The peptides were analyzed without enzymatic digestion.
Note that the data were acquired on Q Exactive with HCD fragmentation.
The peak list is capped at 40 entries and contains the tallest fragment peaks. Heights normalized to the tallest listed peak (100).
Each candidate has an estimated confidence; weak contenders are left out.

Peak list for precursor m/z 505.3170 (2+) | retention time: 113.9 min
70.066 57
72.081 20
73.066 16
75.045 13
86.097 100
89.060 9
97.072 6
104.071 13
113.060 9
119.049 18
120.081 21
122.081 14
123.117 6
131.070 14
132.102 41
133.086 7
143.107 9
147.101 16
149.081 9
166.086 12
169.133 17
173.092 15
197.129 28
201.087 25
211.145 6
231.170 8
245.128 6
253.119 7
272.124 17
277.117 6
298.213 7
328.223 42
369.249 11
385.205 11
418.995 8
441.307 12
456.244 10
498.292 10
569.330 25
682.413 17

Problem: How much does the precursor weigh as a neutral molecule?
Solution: That works out to 1008.619 Da: (m/z − 1.00728) × 2.

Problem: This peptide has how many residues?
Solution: 10 amino acid residues.

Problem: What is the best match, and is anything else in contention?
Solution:
#1 AEALLALPVL [confident, 99%]

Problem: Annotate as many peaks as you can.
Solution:
y1	132.102
y2	231.170
y3	328.223
y4	441.307
b2	201.087
b3	272.124
b4	385.205
b5	498.292
b6	569.330
b7	682.413
a2	173.092
internal PV-CO	169.133
internal PV	197.129
internal LP	211.145
internal ALL	298.213
internal ALLA	369.249
P immonium	70.066
V immonium	72.081
L/I immonium	86.097

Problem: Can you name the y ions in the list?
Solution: y1, y2, y3 and y4.